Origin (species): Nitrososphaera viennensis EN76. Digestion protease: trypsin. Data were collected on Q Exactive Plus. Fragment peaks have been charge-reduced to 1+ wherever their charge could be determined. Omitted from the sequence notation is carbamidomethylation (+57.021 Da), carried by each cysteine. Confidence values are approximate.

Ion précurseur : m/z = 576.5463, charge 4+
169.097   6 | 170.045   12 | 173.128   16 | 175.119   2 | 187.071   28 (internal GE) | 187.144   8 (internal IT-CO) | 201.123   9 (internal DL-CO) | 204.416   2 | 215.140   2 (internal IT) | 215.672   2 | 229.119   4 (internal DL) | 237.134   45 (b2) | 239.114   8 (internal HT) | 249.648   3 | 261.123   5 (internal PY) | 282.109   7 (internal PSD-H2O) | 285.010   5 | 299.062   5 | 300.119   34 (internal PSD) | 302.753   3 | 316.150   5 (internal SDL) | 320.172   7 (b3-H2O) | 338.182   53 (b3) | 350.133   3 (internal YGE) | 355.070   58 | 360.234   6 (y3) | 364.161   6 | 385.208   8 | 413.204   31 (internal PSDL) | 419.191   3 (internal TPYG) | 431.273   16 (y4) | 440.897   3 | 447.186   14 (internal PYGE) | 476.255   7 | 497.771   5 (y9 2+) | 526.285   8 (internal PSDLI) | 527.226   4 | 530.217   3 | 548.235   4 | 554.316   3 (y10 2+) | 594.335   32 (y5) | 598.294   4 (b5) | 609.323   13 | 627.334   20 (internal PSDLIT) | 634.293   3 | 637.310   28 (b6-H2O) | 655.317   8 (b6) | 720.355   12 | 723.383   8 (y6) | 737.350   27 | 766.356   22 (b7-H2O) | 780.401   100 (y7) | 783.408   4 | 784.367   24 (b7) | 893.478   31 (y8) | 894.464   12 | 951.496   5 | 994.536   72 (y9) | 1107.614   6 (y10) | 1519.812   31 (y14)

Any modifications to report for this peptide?
The answer is no.

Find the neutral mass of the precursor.
Multiplying (m/z − 1.00728) by 4 gives a neutral mass of 2302.156 Da.

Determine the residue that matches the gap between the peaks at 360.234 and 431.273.
It works out to 71.039, which fits alanine (A) (residue mass 71.037).

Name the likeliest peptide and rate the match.
VHTPYGEPSDLITIGEYAGRK
Estimated probability: 99%

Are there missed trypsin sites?
Yes, 1: after R20.

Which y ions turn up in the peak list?
y3, y4, y5, y6, y7, y8, y9, y10 and y14.

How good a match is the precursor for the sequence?
theoretical_mz=576.5471; error=-1.4 ppm.